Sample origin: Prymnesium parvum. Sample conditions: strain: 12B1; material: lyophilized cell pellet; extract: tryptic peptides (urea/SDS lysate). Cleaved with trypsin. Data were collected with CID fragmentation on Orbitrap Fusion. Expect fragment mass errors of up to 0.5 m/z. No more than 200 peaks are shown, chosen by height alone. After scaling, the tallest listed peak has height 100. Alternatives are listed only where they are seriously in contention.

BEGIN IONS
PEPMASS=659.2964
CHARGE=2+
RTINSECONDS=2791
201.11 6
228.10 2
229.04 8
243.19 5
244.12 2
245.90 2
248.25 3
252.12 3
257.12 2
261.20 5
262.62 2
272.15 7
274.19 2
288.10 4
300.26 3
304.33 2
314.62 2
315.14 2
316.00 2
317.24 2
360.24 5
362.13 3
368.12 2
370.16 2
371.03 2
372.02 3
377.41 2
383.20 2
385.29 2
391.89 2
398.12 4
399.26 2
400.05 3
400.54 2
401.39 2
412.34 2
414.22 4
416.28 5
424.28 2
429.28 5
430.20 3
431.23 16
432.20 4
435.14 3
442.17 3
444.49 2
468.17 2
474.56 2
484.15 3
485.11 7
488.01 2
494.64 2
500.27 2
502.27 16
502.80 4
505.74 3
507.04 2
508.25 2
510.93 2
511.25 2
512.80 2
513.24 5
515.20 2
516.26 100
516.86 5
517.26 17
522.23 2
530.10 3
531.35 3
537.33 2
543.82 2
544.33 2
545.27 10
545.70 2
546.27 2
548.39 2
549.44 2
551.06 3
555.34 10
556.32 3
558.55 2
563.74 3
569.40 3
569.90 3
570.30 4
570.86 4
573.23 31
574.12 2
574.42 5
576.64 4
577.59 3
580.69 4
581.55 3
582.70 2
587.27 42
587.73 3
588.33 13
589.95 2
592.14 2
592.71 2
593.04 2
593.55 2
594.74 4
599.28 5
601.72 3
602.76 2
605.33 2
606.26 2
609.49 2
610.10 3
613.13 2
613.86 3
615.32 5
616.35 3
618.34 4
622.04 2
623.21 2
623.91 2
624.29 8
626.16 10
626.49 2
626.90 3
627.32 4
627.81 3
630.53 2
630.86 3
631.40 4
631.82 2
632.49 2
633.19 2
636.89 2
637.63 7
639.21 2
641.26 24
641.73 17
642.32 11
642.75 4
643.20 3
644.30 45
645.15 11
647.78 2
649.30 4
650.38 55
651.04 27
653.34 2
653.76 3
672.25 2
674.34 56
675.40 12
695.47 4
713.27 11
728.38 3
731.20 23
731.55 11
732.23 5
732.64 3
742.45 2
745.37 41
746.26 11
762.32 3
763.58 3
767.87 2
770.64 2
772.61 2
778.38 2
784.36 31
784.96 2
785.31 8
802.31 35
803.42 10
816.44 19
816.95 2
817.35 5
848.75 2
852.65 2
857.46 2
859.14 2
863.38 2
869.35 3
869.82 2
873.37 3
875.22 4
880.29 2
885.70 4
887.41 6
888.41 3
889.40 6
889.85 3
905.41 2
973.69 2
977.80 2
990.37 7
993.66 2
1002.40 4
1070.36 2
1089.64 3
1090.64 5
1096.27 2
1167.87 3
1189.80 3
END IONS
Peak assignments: 516.26 y4+, 587.27 y5+, 674.34 y6+, 745.37 y7+, 816.44 y8+, 887.41 y9+, 229.04 b2+, 431.23 b4+, 502.27 b5+, 573.23 b6+, 644.30 b7+, 731.20 b8+, 802.31 b9+, 272.15 y2-H2O+, 570.30 y5-NH3+, 728.38 y7-NH3+, 555.34 b6-H2O+, 713.27 b8-H2O+, 784.36 b9-H2O+, 201.11 a2+, 545.27 y11++ or a6+, 650.38 parent-H2O++, 432.20 b4+ 13C, 556.32 b6-H2O+ 13C, 574.12 b6+ 13C, 645.15 b7+ 13C, 675.40 y6+ 13C, 746.26 y7+ 13C, 803.42 b9+ 13C, 888.41 y9+ 13C
Peptide: DLSDAAASAPEDR
Posterior probability: 0.99
Elemental formula: C52H84N16O24
Monoisotopic mass: 1316.5844 Da
Precursor mass error: -4.7 ppm
Explained intensity: 51%
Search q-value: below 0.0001
Taxon: Prymnesium parvum
Observed mass: 1316.578 Da
Order taken from the database: D1-L2, S3-D4, P10-R13